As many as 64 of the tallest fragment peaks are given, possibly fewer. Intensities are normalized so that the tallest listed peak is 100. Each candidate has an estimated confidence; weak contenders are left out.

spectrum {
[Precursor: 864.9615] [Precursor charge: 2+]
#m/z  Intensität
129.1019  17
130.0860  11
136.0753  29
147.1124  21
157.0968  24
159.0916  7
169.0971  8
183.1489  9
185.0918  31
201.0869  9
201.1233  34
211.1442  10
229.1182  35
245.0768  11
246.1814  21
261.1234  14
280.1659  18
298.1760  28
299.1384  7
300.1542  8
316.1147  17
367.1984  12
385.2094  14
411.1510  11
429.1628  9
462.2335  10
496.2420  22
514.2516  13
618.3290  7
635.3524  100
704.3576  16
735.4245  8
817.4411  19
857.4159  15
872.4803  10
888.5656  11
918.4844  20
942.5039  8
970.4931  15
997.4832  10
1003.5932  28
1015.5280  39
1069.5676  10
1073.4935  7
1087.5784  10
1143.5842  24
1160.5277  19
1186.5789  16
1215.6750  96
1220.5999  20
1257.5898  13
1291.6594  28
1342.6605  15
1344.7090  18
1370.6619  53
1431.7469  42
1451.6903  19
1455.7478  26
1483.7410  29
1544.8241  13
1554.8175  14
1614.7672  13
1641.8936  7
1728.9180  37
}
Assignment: SPLSEPDDRYPLIVK
Conf.: very strong, 99%
Mods: none; Chemical formula: C78H125N19O25; Share of listed intensity explained: 57%; Backbone bonds with an ion: 12 of 14; From protein: AF4/FMR2 family member 4 (AFF4, Q9UHB7); Location: 703-717; Species: Homo sapiens; Precursor neutral mass: 1727.908 Da; Peptide ends: one end was not made by the enzyme; Order not fixed by the main ion series: P6-D7, R9-Y10
Marked peaks: y1 = 147.1124; y2 = 246.1814; y7 = 888.5656; y8 = 1003.5932; y10 = 1215.6750; y11 = 1344.7090; y12 = 1431.7469; y13 = 1544.8241; y14 = 1641.8936; b2 = 185.0918; b3 = 298.1760; b4 = 385.2094; b5 = 514.2516; b10 = 1160.5277; b11 = 1257.5898; b12 = 1370.6619; b13 = 1483.7410; y1-H2O = 129.1019; y1-NH3 = 130.0860; b3-H2O = 280.1659; b4-H2O = 367.1984; b5-H2O = 496.2420; a2 = 157.0968; a12 = 1342.6605; a13 = 1455.7478; precursor = 1728.9180; PL-CO internal = 183.1489; LS internal = 201.1233; PL internal = 211.1442; YP internal = 261.1234; SEPD internal = 429.1628; Y immonium = 136.0753

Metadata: The sample is from Homo sapiens. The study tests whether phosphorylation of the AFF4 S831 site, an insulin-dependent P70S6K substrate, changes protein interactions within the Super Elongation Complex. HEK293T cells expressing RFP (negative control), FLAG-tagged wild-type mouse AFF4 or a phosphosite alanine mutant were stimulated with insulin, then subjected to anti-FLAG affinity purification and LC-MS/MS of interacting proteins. Experimental condition: strain: HEK293T; material: cells; treatment: insulin; dose: 100 nM; time: 30 min; extract: anti-FLAG immunoprecipitation. The protease here was trypsin. The data come from Orbitrap Fusion Lumos. The software merged each recognised isotope cluster into one peak at charge 1.